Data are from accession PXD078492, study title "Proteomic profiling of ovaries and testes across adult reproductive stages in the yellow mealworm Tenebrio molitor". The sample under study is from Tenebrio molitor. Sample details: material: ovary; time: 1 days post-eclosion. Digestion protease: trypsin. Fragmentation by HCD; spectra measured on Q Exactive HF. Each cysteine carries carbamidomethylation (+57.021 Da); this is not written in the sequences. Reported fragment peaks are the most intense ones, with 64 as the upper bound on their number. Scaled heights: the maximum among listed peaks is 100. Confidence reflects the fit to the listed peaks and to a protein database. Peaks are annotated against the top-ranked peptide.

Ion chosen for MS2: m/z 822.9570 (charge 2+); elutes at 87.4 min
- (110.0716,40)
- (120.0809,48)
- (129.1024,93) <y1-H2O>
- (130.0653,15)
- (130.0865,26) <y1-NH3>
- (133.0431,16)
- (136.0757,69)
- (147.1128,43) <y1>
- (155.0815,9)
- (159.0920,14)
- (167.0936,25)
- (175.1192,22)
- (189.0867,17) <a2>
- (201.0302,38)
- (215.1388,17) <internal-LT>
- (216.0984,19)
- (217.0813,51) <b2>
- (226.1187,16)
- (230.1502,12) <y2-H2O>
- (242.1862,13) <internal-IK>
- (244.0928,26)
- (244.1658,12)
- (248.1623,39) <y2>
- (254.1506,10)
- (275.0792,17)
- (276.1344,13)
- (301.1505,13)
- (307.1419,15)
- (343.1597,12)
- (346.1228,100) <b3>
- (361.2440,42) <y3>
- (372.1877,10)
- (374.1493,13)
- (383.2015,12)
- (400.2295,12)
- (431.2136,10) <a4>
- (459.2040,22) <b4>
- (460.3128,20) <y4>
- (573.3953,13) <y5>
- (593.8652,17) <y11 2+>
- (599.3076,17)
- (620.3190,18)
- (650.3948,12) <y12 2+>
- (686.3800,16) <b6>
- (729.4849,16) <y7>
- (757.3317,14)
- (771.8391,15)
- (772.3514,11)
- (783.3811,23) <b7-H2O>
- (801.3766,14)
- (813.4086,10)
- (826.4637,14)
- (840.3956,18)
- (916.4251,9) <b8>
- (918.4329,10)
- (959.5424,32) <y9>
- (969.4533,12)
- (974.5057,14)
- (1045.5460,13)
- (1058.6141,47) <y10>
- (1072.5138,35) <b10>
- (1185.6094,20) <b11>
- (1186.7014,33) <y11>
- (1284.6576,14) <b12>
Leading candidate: SEEIKVDDGVLVLTK
Confidence: 99%
Monoisotopic mass: 1643.8982 Da
Error: +0.8 ppm
Explained intensity: 54%
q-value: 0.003
Protein match: Protein disulfide-isomerase (GEV33_011482, A0A8J6HC11)
Taxon: Tenebrio molitor
Termini: one end was not made by the enzyme